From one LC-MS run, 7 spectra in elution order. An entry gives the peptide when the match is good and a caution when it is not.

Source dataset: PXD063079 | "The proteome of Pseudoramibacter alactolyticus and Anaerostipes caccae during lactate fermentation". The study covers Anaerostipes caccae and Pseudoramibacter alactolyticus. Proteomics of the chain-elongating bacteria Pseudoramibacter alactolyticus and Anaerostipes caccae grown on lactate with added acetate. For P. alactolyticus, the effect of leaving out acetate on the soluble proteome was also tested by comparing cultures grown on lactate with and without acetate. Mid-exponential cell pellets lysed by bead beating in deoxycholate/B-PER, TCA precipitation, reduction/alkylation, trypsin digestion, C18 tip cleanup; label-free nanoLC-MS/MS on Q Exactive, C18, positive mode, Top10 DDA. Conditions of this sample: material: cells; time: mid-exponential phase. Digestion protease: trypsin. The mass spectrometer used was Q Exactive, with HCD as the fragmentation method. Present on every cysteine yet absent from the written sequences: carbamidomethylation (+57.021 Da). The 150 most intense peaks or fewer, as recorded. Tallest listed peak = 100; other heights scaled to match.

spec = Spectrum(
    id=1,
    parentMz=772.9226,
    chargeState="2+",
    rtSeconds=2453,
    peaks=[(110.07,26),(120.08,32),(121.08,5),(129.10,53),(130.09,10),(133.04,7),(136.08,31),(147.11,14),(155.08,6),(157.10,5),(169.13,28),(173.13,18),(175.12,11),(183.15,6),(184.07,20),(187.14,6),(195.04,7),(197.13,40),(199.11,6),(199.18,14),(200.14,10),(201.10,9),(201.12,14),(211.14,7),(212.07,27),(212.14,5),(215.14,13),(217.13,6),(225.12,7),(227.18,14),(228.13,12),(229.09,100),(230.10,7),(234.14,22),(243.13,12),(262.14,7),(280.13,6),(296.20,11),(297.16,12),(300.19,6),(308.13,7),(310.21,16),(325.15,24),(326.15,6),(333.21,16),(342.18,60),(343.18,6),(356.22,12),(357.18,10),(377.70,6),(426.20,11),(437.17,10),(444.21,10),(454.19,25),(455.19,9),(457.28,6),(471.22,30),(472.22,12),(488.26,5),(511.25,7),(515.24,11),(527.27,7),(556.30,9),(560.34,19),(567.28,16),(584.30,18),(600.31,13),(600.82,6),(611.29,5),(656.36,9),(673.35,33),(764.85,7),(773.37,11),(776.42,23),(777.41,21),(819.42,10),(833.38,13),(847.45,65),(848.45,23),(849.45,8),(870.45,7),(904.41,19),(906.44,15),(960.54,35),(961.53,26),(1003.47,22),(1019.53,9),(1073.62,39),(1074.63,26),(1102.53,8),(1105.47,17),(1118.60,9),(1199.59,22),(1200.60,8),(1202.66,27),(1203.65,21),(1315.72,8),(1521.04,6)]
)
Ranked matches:
#1 NNLELIASENLVSK picked at isotope +1 (prob. 0.99)
Interpreted peaks: 129.10 y1-H2O, 130.09 y1-NH3, 147.11 y1, 199.18 int(LI-CO), 200.14 int(NL-CO), 201.10 a2, 212.07 b2-NH3, 215.14 int(LE-CO), 225.12 int(LE-H2O), 227.18 int(LI), 228.13 int(NL), 229.09 b2, 230.10 b2 M+1, 234.14 y2, 243.13 int(LE), 300.19 int(LVS), 325.15 b3-NH3, 326.15 b3-NH3 M+1, 333.21 y3, 342.18 b3, 343.18 b3 M+1, 356.22 int(LEL), 357.18 int(NLE), 444.21 int(SENL), 454.19 b4-NH3, 471.22 b4, 472.22 b4 M+1, 560.34 y5, 567.28 b5-NH3, 584.30 b5, 776.42 y7, 847.45 y8, 848.45 y8 M+1, 960.54 y9, 1073.62 y10, 1074.63 y10 M+1, 1202.66 y11

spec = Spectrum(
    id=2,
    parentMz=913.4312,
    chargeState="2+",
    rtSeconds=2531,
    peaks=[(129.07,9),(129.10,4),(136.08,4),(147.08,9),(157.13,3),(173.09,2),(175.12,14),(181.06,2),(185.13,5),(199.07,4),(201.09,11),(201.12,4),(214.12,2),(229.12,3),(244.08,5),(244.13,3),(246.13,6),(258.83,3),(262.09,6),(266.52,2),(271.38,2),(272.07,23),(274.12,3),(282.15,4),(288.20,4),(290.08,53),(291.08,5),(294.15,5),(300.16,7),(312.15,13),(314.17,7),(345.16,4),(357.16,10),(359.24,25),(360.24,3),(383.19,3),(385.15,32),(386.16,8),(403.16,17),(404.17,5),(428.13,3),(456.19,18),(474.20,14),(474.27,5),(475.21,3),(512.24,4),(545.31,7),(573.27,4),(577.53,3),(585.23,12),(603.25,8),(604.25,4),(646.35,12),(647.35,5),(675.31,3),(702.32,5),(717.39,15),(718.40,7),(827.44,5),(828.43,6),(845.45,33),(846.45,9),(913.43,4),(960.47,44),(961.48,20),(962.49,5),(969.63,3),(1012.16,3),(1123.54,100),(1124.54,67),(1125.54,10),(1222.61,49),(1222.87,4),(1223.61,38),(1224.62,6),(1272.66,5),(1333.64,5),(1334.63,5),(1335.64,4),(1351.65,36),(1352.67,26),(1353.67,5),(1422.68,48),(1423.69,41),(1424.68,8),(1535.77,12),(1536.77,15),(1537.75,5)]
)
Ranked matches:
#1 ECIAEVYDQATADAIR picked at isotope +1 (prob. 0.99)
Interpreted peaks: 136.08 imm. Y, 157.13 int(IA-CO), 173.09 int(AT), 175.12 y1, 185.13 int(IA), 201.09 int(AE), 201.12 int(EV-CO), 229.12 int(EV), 244.13 int(ATA), 246.13 int(CI-CO), 262.09 a2, 272.07 b2-H2O, 274.12 int(CI), 282.15 int(AEV-H2O), 288.20 y2, 290.08 b2, 291.08 b2 M+1, 300.16 int(AEV), 314.17 int(IAE), 345.16 int(CIA), 359.24 y3, 360.24 y3 M+1, 385.15 b3-H2O, 386.16 b3-H2O M+1, 403.16 b3, 404.17 b3 M+1, 456.19 b4-H2O, 474.20 b4, 474.27 y4, 475.21 b4 M+1, 545.31 y5, 585.23 b5-H2O, 603.25 b5, 604.25 b5 M+1, 646.35 y6, 647.35 y6 M+1, 702.32 b6, 717.39 y7, 718.40 y7 M+1, 827.44 y8-H2O, 828.43 y8-NH3, 845.45 y8, 846.45 y8 M+1, 960.47 y9, 961.48 y9 M+1, 962.49 y9 M+2, 1123.54 y10, 1124.54 y10 M+1, 1125.54 y10 M+2, 1222.61 y11, 1223.61 y11 M+1, 1224.62 y11 M+2, 1333.64 y12-H2O, 1334.63 y12-NH3, 1335.64 y12-NH3 M+1, 1351.65 y12, 1352.67 y12 M+1, 1353.67 y12 M+2, 1422.68 y13, 1423.69 y13 M+1, 1535.77 y14, 1536.77 y14 M+1

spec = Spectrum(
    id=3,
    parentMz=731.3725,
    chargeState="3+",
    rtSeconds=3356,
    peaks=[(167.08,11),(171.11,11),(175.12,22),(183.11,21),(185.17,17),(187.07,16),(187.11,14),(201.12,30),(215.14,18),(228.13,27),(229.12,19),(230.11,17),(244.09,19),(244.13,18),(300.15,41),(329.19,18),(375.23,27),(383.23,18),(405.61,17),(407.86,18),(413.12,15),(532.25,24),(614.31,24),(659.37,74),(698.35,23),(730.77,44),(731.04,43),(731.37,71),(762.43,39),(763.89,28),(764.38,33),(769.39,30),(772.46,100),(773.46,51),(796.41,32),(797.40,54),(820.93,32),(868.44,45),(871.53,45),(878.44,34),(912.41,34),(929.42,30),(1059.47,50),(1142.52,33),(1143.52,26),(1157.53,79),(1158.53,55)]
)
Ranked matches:
#1 DAIEKGADEIDYVINVAEVK picked at isotope +1 (prob. 0.90)
Interpreted peaks: 187.07 b2, 244.09 int(GAD), 300.15 b3, 614.31 b6, 659.37 y6, 772.46 y7, 773.46 y7 M+1, 871.53 y8, 929.42 b9, 1157.53 b11, 1158.53 b11 M+1

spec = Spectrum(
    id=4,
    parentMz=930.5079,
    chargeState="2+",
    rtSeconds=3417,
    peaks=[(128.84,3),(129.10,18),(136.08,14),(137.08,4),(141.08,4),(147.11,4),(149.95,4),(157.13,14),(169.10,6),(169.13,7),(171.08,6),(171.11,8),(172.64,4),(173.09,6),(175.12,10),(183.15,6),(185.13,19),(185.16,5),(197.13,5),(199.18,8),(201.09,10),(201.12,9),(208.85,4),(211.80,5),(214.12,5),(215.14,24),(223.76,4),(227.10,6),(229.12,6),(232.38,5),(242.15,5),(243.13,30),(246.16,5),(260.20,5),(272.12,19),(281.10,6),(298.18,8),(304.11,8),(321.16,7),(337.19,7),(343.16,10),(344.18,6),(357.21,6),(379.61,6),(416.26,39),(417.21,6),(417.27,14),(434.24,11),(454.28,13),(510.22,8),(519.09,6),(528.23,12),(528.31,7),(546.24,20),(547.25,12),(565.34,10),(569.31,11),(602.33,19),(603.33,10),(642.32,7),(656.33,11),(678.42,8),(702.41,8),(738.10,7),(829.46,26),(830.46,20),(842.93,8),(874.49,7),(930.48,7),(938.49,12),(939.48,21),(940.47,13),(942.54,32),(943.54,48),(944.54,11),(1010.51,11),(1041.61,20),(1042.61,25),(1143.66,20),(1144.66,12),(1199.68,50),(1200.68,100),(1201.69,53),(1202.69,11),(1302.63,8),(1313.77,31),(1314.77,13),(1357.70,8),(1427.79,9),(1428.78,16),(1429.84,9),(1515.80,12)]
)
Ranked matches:
#1 LETSDIGTVIQVADGIAR picked at isotope +2 (prob. 0.99)
Interpreted peaks: 175.12 y1, 215.14 a2, 242.15 int(GIA), 243.13 b2, 246.16 y2, 304.11 int(TSD), 343.16 int(VADG), 344.18 b3, 416.26 y4, 417.27 y4 M+1, 528.23 b5-H2O, 546.24 b5, 547.25 b5 M+1, 602.33 y6, 603.33 y6 M+1, 829.46 y8, 830.46 y8 M+1, 942.54 y9, 943.54 y9 M+1, 944.54 y9 M+2, 1041.61 y10, 1199.68 y12, 1200.68 y12 M+1, 1201.69 y12 M+2, 1202.69 y12 M+3, 1427.79 y14, 1428.78 y14 M+1

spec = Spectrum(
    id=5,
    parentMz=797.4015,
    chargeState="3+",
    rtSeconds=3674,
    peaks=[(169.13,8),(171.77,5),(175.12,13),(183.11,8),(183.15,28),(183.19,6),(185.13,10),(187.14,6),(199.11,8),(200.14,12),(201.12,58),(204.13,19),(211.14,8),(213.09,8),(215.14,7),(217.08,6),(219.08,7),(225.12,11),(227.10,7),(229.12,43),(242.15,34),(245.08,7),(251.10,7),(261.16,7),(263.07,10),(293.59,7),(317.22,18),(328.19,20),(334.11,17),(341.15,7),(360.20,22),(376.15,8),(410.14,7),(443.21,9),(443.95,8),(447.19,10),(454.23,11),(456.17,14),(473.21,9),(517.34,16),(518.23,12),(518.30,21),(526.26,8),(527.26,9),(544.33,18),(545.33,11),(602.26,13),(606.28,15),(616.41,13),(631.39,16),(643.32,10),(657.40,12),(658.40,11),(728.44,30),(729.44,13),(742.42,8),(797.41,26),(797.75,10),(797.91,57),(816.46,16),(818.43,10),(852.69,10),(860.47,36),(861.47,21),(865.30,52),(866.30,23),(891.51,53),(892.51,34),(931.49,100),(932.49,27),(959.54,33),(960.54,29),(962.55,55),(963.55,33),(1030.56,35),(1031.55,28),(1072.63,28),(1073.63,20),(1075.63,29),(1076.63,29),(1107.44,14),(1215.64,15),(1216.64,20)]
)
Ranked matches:
#1 LQPEN[Deamidated]DFM[Oxidation]DPIIVDEVSILGK picked at isotope +1 (prob. 0.90)
Interpreted peaks: 204.13 y2, 225.12 b2-NH3, 242.15 b2, 317.22 y3, 517.34 y5, 860.47 y8, 861.47 y8 M+1, 959.54 y9, 960.54 y9 M+1, 1072.63 y10, 1073.63 y10 M+1, 1107.44 b9

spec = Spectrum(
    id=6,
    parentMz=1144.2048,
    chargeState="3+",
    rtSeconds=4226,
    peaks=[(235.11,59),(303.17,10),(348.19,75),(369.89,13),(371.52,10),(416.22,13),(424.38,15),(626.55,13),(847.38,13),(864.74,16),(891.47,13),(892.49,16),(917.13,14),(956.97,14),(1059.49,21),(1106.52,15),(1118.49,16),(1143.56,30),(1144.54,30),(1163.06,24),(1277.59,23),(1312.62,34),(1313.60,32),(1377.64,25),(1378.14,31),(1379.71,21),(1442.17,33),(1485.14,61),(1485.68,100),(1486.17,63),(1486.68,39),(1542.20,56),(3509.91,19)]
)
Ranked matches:
#1 AYLISEEANDLLQDVREFCEN[Deamidated]EVKEQCK (prob. 0.50)
#2 AYLISEEANDLLQ[Deamidated]DVREFCENEVKEQCK (prob. 0.15)
#3 AYLISEEANDLLQDVREFCENEVKEQ[Deamidated]CK (prob. 0.15)
Interpreted peaks, assuming the first: 235.11 b2, 348.19 b3, 1106.52 b10, 1163.06 y18++, 1277.59 y20++, 1377.64 y22++, 1378.14 y22++ M+1, 1442.17 y23++, 1485.68 y24++, 1486.17 y24++ M+1, 1486.68 y24++ M+2, 1542.20 y25++

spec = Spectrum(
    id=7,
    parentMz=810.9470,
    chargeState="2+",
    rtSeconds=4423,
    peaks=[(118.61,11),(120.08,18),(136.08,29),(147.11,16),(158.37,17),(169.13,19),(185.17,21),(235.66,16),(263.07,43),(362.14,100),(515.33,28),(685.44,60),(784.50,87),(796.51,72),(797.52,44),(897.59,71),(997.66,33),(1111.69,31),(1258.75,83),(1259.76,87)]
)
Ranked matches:
#1 M[Oxidation]DVFDVLVGINLLR picked at isotope +1 (prob. 0.99)
Interpreted peaks: 120.08 imm. F, 263.07 b2, 362.14 b3, 515.33 y4, 685.44 y6, 784.50 y7, 897.59 y8, 1111.69 y10, 1258.75 y11, 1259.76 y11 M+1